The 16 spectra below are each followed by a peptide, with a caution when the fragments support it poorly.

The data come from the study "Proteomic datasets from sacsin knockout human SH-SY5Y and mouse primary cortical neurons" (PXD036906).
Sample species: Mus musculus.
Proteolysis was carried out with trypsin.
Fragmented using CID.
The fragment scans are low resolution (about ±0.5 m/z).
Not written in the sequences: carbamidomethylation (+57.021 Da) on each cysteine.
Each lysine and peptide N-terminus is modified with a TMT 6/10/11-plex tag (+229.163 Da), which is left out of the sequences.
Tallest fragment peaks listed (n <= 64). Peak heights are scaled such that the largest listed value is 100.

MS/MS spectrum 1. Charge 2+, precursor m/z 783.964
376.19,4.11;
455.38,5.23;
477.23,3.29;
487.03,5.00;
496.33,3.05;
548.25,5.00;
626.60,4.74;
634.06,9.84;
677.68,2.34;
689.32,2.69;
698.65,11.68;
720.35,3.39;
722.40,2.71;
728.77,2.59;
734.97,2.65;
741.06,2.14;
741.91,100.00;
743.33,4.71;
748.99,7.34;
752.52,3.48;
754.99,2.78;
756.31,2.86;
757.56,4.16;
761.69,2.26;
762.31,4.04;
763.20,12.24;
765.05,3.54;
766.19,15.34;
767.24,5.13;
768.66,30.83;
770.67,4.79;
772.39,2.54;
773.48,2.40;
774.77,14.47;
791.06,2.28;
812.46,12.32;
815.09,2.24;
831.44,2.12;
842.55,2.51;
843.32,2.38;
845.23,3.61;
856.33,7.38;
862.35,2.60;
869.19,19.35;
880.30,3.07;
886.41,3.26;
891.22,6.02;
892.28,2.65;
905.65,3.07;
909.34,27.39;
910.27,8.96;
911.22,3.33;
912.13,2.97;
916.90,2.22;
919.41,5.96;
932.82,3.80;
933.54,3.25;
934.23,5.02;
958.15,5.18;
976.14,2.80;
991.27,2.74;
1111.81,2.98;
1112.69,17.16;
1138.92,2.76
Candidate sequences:
1. LQNLFLIGYTR - 60%
2. other - 40%
Assignments:
y7 869.19
b5 845.23
parent-H2O²⁺ 774.77

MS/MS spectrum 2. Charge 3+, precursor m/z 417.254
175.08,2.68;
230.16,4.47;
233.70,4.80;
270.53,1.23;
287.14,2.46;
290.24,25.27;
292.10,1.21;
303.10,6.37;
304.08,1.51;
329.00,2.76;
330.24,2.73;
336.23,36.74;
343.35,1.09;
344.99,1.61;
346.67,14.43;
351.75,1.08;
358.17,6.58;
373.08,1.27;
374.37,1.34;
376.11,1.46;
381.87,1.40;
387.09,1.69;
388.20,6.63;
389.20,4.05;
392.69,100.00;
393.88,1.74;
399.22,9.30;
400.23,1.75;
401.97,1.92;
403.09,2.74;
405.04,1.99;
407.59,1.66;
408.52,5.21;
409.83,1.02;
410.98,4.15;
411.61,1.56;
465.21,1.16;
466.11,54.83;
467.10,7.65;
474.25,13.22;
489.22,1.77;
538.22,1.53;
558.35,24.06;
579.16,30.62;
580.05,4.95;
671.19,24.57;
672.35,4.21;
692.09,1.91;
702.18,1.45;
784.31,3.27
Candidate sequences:
1. GASLLLYQR - 99%
Assignments:
y1 175.08
y2 303.10
y3 466.11
y3²⁺ 233.70
y4 579.16
y4²⁺ 290.24
y5²⁺ 346.67
y6²⁺ 403.09
b1 287.14
b2 358.17
b4 558.35
b5 671.19
b5²⁺ 336.23
b6 784.31
b6²⁺ 392.69
b7²⁺ 474.25
y3+i 467.10
y4+i 580.05
b5+i 672.35

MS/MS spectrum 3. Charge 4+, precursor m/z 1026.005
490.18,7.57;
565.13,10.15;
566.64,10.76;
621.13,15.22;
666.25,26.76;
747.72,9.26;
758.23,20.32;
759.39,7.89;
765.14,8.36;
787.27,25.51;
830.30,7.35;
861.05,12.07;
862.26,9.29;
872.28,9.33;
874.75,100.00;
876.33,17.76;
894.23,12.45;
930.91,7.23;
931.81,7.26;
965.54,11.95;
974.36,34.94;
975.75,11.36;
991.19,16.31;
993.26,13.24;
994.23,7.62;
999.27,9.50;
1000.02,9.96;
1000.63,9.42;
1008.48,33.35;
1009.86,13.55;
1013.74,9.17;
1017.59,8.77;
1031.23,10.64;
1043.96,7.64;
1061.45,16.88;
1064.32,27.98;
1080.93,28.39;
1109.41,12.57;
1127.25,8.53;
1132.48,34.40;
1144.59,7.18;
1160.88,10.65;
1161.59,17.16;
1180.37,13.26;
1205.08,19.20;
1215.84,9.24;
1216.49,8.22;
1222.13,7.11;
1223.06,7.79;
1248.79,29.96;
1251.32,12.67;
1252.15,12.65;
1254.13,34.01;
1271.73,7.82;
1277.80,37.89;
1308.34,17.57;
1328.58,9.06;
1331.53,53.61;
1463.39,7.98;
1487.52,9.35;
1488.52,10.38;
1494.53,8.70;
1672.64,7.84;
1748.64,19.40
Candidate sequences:
1. SSCLVGCAITQDHSDSLVQAAAISCLQQLHMFAPR - 99%
Assignments:
y4 490.18
y5 621.13
y6 758.23
y8 999.27
y9 1127.25
y20³⁺ 747.72
y22²⁺ 1222.13
b7 993.26
b8 1064.32
b13²⁺ 830.30
b15²⁺ 930.91
b16²⁺ 974.36
b18²⁺ 1080.93
b19²⁺ 1144.59
b21²⁺ 1215.84
b22²⁺ 1251.32
b29²⁺ 1672.64
b30³⁺ 1160.88
y9-H2O or y30³⁺ 1109.41
y12 or b26²⁺ 1487.52
y6+i 759.39
b7+i 994.23

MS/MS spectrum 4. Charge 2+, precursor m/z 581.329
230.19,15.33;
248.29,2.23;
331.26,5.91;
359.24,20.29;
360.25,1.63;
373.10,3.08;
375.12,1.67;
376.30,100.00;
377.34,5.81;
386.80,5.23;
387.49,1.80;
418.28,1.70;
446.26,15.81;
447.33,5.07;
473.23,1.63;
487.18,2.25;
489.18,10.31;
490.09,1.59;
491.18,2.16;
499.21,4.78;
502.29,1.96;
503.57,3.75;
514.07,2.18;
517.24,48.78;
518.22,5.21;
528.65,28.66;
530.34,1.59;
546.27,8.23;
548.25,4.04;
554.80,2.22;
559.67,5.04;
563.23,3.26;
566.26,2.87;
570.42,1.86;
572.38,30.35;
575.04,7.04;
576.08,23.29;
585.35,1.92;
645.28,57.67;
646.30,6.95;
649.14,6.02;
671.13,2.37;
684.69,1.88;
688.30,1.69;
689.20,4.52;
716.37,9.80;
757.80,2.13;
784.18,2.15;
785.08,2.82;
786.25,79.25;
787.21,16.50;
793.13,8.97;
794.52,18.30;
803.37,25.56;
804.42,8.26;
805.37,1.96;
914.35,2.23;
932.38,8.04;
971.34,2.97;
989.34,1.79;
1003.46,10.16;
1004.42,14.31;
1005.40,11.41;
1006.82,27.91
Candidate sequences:
1. ESAPGDK - 99%
Assignments:
y1 376.30
y2 491.18
y3 548.25
y4 645.28
y5 716.37
y6 803.37
b1 359.24
b2 446.26
b3 517.24
b5 671.13
b6 786.25
b3-H2O 499.21
a1 331.26
a3 489.18
parent-H2O²⁺ 572.38
b1+i 360.25
y1+i 377.34
b2+i 447.33
b3+i 518.22
y4+i 646.30
b6+i 787.21
y6+i 804.42

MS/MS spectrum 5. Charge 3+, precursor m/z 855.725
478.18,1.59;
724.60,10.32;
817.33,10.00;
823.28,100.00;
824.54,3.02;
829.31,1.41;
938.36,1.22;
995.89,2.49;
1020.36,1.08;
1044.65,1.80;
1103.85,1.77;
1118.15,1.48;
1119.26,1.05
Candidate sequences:
1. ESESEAKLDGETAS(ph)DSESR - 45%
2. ESESEAKLDGET(ph)ASDSESR - 30%
3. ESESEAKLDGETASDS(ph)ESR - 5%
4. ESESEAKLDGETASDSES(ph)R - 5%
The site of the modification is ambiguous.
Assignments for the leading candidate:
y4 478.18
b9²⁺ 724.60
b11²⁺ 817.33
y10-H3PO4 1020.36
parent-H3PO4³⁺ 823.28

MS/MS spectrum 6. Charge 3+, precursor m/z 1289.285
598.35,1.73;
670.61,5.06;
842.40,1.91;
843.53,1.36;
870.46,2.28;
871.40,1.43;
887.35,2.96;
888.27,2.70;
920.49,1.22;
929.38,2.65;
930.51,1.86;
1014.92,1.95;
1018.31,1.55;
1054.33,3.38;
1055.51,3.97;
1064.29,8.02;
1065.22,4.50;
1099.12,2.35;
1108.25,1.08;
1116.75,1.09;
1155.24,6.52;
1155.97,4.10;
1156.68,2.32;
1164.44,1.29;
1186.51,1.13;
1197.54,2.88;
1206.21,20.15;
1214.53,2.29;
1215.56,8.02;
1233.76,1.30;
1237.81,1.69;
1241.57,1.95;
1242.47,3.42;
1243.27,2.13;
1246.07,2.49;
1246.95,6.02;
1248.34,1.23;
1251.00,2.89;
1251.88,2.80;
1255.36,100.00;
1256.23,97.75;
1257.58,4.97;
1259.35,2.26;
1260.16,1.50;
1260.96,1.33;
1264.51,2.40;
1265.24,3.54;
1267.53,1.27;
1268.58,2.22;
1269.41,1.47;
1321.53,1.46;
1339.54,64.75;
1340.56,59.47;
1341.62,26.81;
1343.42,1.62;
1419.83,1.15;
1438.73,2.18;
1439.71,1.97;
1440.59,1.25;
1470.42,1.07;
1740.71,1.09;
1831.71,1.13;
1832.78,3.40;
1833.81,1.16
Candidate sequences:
1. VGLVEDSPSTAGDGDDSPVVSLTVPSTS(ph)PPSSSGLSR - 60%
2. VGLVEDSPSTAGDGDDSPVVSLTVPSTSPPSSSGLS(ph)R - 5%
3. VGLVEDSPSTAGDGDDSPVVSLTVPSTSPPSSS(ph)GLSR - 5%
4. VGLVEDSPSTAGDGDDSPVVSLTVPSTSPPSS(ph)SGLSR - 5%
5. other - 25%
The site of the modification is ambiguous.
Assignments for the leading candidate:
y9 887.35
y10 1054.33
y12 1242.47
y13 1339.54
b4 598.35
b6 842.40
b7 929.38
b10 1214.53
b20²⁺ 1064.29
b24²⁺ 1264.51
y24-H3PO4²⁺ 1155.97
b24-H2O²⁺ 1255.36
a11 1257.58
b7+i 930.51
y13+i 1340.56

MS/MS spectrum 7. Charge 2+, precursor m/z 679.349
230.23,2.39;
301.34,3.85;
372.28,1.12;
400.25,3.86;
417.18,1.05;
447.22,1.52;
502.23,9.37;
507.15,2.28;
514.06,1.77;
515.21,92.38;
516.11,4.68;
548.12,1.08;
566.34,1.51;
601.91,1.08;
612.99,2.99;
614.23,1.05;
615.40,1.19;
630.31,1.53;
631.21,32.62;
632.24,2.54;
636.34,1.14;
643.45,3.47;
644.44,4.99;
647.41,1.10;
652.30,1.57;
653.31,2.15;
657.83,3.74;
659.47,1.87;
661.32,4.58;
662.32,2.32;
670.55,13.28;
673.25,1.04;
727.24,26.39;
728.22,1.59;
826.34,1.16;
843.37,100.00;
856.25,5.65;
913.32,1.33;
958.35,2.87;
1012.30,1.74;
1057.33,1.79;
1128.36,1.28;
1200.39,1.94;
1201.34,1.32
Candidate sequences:
1. AVDPDEGVNGR - 99%
Assignments:
y5 502.23
y6 631.21
y8 843.37
y9 958.35
b1 301.34
b2 400.25
b3 515.21
b5 727.24
b6 856.25
parent-H2O²⁺ 670.55
b3+i 516.11
y6+i 632.24

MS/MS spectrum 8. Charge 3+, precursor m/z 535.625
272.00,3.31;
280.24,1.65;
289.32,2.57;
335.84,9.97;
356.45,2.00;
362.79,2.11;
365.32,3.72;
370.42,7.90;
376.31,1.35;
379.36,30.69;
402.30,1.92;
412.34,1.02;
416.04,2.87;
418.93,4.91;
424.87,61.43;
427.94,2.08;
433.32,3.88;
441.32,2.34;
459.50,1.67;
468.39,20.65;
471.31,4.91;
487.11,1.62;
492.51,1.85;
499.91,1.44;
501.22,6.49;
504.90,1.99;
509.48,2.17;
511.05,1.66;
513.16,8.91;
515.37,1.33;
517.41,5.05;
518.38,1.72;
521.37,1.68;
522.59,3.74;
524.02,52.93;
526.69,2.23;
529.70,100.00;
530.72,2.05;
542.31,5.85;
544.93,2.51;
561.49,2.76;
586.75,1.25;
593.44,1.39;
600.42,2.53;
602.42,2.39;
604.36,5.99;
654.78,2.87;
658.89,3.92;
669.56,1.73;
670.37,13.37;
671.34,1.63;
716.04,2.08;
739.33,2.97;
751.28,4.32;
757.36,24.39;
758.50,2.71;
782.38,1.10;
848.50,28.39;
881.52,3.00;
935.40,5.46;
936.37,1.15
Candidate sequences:
1. LGAAQSPFSDLNR - 99%
Assignments:
y5 604.36
y6 751.28
y7 848.50
y7²⁺ 424.87
y8 935.40
y8²⁺ 468.39
b3 471.31
b4 542.31
b5 670.37
b5²⁺ 335.84
b6 757.36
b6²⁺ 379.36
b8²⁺ 501.22
b9²⁺ 544.93
b10²⁺ 602.42
b11²⁺ 658.89
parent-H2O³⁺ 529.70
b5+i 671.34
b6+i 758.50
y8+i 936.37

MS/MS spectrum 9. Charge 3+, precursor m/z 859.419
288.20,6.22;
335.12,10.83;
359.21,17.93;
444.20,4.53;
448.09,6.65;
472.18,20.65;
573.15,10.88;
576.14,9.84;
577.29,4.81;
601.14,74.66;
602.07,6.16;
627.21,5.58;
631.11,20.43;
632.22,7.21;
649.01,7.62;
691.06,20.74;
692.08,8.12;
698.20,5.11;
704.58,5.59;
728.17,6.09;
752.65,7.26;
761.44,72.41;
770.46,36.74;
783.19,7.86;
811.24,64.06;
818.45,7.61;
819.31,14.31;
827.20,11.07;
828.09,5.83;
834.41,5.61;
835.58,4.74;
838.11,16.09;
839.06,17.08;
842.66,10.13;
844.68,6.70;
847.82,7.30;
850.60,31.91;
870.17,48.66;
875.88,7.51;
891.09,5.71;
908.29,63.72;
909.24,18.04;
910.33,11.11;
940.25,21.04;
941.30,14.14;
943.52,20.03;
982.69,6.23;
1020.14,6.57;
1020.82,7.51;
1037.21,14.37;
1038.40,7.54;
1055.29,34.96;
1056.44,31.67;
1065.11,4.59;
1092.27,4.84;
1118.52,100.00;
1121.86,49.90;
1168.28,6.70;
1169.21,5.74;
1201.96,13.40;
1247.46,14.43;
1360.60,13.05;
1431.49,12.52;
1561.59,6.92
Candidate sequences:
1. ANSEPVLDPQQMQAFDQLCR - 99%
Assignments:
y3 448.09
y4 576.14
y5 691.06
y6 838.11
y8 1037.21
y9 1168.28
y10²⁺ 649.01
y13²⁺ 819.31
b4 631.11
b5 728.17
b6 827.20
b7 940.25
b8 1055.29
b12²⁺ 770.46
b13²⁺ 834.41
b14²⁺ 870.17
b15²⁺ 943.52
b18²⁺ 1121.86
b19²⁺ 1201.96
y7-H2O 891.09
y8-NH3 1020.14
y12²⁺ or b12-H2O²⁺ 761.44
y4+i 577.29
b4+i 632.22
y5+i 692.08
b6+i 828.09
b7+i 941.30
y8+i 1038.40
y9+i 1169.21

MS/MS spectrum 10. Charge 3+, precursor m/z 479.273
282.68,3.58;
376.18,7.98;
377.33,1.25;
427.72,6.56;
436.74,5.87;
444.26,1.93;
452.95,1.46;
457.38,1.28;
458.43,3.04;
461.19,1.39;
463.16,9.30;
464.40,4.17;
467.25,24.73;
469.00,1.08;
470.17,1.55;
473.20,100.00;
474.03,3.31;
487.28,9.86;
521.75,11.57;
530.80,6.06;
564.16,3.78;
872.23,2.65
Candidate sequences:
1. ISPDTETSK - 90%
Assignments:
y1 376.18
y2 463.16
y3 564.16
y3²⁺ 282.68
b6 872.23
b6²⁺ 436.74
b7²⁺ 487.28
b8²⁺ 530.80
b6-H2O²⁺ 427.72
b8-H2O²⁺ 521.75
parent-H2O³⁺ 473.20
y1+i 377.33

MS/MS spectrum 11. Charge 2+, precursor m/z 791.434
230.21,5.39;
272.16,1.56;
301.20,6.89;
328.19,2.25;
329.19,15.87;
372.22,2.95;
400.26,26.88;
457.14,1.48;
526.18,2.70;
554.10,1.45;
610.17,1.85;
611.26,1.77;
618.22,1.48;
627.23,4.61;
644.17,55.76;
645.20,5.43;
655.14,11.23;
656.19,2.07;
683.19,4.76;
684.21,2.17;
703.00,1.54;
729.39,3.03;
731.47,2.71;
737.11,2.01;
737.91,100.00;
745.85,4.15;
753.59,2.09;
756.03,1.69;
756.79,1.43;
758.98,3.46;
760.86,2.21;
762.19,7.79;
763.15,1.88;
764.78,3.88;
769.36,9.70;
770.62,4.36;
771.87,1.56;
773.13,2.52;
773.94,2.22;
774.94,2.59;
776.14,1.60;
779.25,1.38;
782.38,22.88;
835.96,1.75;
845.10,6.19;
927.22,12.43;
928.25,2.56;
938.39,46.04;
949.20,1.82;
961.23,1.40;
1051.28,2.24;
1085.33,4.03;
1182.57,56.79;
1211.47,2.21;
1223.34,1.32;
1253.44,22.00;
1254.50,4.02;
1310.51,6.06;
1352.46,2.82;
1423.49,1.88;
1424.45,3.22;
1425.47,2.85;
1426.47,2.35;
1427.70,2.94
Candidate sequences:
1. VAPGTPADLCVPR - 99%
Assignments:
y5 644.17
y8 927.22
y10 1085.33
y11 1182.57
y12 1253.44
b1 329.19
b2 400.26
b5 655.14
b8 938.39
b9 1051.28
b10 1211.47
b11 1310.51
a1 301.20
a2 372.22
a4 526.18
parent-H2O²⁺ 782.38
y5+i 645.20
b5+i 656.19
y8+i 928.25
y12+i 1254.50

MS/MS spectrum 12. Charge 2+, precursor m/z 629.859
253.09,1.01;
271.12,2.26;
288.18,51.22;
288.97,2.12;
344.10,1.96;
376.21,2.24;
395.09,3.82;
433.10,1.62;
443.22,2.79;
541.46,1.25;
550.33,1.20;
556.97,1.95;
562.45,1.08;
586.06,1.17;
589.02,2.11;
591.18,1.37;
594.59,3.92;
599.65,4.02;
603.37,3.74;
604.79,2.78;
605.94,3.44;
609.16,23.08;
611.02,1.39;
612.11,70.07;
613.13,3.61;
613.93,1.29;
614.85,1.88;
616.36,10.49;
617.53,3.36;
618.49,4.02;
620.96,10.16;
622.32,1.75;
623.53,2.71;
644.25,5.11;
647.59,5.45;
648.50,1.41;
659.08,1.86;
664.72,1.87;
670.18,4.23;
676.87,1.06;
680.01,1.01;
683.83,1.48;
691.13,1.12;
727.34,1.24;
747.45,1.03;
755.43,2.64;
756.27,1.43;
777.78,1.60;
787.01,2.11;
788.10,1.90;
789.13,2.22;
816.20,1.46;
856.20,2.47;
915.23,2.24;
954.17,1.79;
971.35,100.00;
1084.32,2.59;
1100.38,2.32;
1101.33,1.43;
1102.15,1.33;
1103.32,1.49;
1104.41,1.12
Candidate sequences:
1. NVNLWDLR - 99%
Assignments:
y2 288.18
y4 589.02
y7 915.23
b2 443.22
b4 670.18
b5 856.20
b6 971.35
b7 1084.32
y2-NH3 271.12
parent-H2O²⁺ 620.96

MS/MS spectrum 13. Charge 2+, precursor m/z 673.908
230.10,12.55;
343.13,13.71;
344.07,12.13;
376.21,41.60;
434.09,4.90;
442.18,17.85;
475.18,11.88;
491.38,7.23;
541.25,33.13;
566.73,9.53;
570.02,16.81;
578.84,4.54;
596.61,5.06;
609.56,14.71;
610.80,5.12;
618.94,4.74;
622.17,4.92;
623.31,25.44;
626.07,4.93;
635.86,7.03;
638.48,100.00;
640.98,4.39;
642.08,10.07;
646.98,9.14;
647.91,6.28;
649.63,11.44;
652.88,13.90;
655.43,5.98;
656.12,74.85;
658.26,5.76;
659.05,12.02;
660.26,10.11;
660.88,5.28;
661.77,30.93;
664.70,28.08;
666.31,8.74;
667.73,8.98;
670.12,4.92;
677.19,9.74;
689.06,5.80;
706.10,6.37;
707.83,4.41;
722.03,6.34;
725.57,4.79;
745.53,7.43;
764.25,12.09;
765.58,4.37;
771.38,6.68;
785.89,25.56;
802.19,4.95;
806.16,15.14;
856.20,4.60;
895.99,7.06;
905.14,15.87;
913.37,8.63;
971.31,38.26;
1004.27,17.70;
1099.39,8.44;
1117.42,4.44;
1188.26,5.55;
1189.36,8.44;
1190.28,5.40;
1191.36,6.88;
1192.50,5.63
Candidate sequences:
1. LVVEWDK - 99%
Assignments:
y1 376.21
y2 491.38
y3 677.19
y4 806.16
y5 905.14
y6 1004.27
b1 343.13
b2 442.18
b3 541.25
b4 670.12
b5 856.20
b6 971.31
parent-H2O²⁺ 664.70

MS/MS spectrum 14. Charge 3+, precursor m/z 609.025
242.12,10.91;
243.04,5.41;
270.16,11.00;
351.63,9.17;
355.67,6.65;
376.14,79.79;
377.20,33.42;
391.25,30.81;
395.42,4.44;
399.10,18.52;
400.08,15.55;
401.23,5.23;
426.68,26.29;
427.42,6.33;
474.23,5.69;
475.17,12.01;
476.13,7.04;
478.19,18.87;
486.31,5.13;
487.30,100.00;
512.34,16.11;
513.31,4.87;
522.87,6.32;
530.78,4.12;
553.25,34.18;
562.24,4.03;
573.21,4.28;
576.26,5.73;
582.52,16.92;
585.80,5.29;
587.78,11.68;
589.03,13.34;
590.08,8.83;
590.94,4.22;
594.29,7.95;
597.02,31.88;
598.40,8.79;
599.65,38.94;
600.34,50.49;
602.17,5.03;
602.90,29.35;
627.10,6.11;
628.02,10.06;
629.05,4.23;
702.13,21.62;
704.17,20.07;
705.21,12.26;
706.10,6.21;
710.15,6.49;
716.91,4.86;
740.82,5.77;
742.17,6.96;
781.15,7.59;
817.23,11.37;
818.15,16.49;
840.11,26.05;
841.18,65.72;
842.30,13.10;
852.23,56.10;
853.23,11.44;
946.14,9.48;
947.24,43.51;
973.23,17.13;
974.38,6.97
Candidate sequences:
1. NVPGLAAPSSPTQK - 99%
Assignments:
y1 376.14
y4 702.13
y4²⁺ 351.63
y7 973.23
y7²⁺ 487.30
b4 597.02
b5 710.15
b6 781.15
b7 852.23
b7²⁺ 426.68
b8²⁺ 475.17
b10²⁺ 562.24
y7-H2O²⁺ 478.19
b10-H2O²⁺ 553.25
parent-H2O³⁺ 602.90
b7+i 853.23
y7+i 974.38

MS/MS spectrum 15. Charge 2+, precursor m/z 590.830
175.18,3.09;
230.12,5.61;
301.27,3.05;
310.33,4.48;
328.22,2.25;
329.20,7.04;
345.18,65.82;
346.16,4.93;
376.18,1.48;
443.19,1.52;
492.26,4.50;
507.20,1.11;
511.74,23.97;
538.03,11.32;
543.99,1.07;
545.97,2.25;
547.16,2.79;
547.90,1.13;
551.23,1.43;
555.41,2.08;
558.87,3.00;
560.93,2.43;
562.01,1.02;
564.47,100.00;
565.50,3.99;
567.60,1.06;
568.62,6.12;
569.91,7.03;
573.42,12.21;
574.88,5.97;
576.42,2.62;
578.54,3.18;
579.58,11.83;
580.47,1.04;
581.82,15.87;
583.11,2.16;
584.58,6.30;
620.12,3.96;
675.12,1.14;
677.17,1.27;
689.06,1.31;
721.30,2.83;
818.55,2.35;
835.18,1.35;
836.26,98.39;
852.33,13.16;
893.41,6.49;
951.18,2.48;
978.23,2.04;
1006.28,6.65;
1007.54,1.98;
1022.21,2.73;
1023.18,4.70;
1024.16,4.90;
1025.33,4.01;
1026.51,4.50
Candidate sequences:
1. VYQTDGLR - 99%
Assignments:
y1 175.18
y3 345.18
y7 852.33
b1 329.20
b2 492.26
b4 721.30
b5 836.26
b6 893.41
y3-NH3 328.22
a1 301.27
parent-H2O²⁺ 581.82

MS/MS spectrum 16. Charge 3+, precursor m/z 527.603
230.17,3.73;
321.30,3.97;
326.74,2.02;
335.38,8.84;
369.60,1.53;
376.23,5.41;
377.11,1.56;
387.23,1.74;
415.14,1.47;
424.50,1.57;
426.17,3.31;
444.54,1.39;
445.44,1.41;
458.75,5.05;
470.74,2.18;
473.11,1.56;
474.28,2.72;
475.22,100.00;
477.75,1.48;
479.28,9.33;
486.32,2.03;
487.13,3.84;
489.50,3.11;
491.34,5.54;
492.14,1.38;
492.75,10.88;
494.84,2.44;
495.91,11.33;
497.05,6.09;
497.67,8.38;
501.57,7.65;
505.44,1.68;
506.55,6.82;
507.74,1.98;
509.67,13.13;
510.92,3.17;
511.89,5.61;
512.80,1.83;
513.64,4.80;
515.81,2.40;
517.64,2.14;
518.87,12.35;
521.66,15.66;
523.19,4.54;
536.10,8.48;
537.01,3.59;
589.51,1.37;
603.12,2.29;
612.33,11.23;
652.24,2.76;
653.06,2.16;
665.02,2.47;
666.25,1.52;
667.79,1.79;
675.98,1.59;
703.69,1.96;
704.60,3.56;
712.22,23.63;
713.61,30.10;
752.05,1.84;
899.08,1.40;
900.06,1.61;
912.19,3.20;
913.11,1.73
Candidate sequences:
1. RGPECSECK - 99%
Assignments:
y1 376.23
y2 536.10
b4²⁺ 335.38
b6²⁺ 458.75
y1+i 377.11
y2+i 537.01